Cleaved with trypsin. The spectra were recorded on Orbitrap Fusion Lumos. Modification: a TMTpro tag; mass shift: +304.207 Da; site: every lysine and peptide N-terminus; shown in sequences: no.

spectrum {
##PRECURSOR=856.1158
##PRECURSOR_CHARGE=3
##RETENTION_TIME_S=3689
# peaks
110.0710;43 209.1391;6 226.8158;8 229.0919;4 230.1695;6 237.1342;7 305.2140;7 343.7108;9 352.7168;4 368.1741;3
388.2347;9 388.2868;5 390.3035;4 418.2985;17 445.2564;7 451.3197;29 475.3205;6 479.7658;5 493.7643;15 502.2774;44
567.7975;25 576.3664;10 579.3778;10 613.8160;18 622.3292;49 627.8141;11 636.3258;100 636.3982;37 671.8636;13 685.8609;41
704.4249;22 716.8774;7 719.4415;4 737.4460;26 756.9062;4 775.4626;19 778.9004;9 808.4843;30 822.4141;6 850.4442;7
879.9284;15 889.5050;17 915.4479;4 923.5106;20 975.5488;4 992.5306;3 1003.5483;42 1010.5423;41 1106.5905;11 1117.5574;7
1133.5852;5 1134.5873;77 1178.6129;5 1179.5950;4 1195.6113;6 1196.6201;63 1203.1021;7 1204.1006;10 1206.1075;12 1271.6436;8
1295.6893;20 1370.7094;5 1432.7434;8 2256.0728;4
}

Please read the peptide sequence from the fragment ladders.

A precursor at m/z 856.1158 with charge 3+ means a neutral mass of 2565.326 Da.

Here is the y series, read from the C-terminus and starting from water plus a proton (19.018):
y1 451.3197: +432.3019 = K(+304.21)
y2 579.3778: +128.0581 = Q
y3 636.3982: +57.0204 = G
y4 737.4460: +101.0478 = T
y5 808.4843: +71.0383 = A
y6 923.5106: +115.0263 = D
y7 1010.5423: +87.0317 = S
y8 1196.6201: +186.0778 = W
y9 1295.6893: +99.0692 = V
y10 1432.7434: +137.0541 = H
Delta mass, final y ion to intact peptide (MH+): 1133.59 = an unassigned stretch

b series read N-terminus first; origin at a proton (1.007):
b1 418.2985: +417.2912 = L/I with the terminal +304.21
b2 475.3205: +57.0220 = G
b3 576.3664: +101.0459 = T
b4 704.4249: +128.0585 = Q
b5 775.4626: +71.0377 = A
b6 889.5050: +114.0424 = N
b7 1003.5483: +114.0433 = N
b8 1134.5873: +131.0390 = M
b9 1271.6436: +137.0563 = H
b10 1370.7094: +99.0658 = V

The matched sequence, LGTQANNMHVWSDATGQK, has a theoretical mass of 2565.326 Da. The mass differences alone cannot distinguish L from I.

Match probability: 99%
Matched peaks:
H immonium: 110.07
int HV-CO: 209.14
int NN: 229.09
int HV: 237.13
intact tag: 305.21
int MHV: 368.17
a1: 390.30
b1: 418.30
y1: 451.32
b2: 475.32
b3: 576.37
y2: 579.38
b9-NH3++: 627.81
b9++: 636.33
y3: 636.40
b10++: 685.86
b4: 704.42
y10++: 716.88
y4-H2O: 719.44
y4: 737.45
b5: 775.46
b11++: 778.90
y5: 808.48
b12++: 822.41
precursor-NH3+++: 850.44
b13++: 879.93
b6: 889.51
b14++: 915.45
y6: 923.51
a7: 975.55
y7-H2O: 992.53
b7: 1003.55
y7: 1010.54
a8: 1106.59
b8-NH3: 1117.56
b8: 1134.59
y8-H2O: 1178.61
y8-NH3: 1179.60
y8: 1196.62
b9: 1271.64
y9: 1295.69
b10: 1370.71
y10: 1432.74